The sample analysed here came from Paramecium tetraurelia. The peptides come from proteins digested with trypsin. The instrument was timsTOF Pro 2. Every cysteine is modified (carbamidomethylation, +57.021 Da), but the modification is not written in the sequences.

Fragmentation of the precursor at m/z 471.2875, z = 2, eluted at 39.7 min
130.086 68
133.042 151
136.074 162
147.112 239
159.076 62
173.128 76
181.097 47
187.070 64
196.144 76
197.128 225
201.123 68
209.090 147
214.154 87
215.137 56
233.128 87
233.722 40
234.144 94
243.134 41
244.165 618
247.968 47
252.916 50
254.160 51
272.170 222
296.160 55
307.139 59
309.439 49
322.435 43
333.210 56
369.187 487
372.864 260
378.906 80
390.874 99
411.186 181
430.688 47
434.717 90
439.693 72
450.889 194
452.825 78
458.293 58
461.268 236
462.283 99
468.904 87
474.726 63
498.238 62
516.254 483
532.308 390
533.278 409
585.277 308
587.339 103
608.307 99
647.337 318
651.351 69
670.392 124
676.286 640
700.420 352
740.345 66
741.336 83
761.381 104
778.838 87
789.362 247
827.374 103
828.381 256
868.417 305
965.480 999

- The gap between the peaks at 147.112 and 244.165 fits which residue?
  A difference of 97.053 is observed; it matches proline (P), residue mass 97.053.

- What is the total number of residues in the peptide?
  Residues: 8.

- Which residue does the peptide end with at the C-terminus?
  Lysine (K).

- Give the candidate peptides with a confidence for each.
    QILETLPK	high

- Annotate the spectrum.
  130.086: y1-NH3, 147.112: y1, 214.154: a2, 244.165: y2, 458.293: y4, 462.283: precursor-H2O++, 587.339: y5, 700.420: y6

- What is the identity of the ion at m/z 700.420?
  m/z 700.420 = y6; the last 6 residues (LETLPK), charge 1+.

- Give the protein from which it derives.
  Citrate synthase (GSPATT00031721001, A0BSH2), residues 83 to 90; number of other genes with the same peptide: 1.

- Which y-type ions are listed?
  y1, y2, y4, y5 and y6.

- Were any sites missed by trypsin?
  None were missed.